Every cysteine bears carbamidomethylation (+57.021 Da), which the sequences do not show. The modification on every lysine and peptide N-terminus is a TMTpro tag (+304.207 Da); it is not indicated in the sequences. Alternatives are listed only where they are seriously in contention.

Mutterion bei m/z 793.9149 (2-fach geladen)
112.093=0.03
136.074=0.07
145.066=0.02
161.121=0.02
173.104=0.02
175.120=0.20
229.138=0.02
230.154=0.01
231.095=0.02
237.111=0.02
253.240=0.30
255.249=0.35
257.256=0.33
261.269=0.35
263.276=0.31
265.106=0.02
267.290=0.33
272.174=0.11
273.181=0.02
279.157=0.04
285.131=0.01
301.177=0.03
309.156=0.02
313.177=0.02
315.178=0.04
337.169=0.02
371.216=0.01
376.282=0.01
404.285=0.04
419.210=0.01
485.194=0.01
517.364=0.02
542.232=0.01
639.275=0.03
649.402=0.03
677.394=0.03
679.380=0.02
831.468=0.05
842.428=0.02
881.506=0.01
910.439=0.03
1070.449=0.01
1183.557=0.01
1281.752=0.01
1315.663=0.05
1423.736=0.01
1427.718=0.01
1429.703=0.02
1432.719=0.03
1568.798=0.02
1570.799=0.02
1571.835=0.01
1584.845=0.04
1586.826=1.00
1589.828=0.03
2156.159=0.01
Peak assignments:
175.120,y1 +R
272.174,y2 +P
910.439,y9
1070.449,y10 +C
1183.557,y11 +L
404.285,b1 +V
517.364,b2 +L
677.394,b3 +C
831.468,b5 +PG
1315.663,b10
376.282,a1
649.402,a3
1586.826,precursor
Possible sequences: {"VLCPGPSQGDPR": "highly likely, 90%"}
Mods: only the fixed ones | Elemental formula: C61[13C]7H112N18[15N]2O21S | Monoisotopic mass: 1585.8207 Da | Intensity explained: 37% | Bonds covered: 6 of 11 | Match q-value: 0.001 | Precursor neutral mass: 1585.815 Da | Stretches of unproven order: P4-G5, P6-D10

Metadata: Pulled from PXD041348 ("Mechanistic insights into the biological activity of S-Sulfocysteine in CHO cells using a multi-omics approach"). In terms of species, the sample is from Cricetulus griseus. Sample conditions: run type: fraction series; strain: CHO-K1 GS; material: cells; extract: tryptic peptides, high pH reversed-phase fraction; fraction: fraction 2. The digesting enzyme was trypsin. Mass spectrometer used: timsTOF Pro.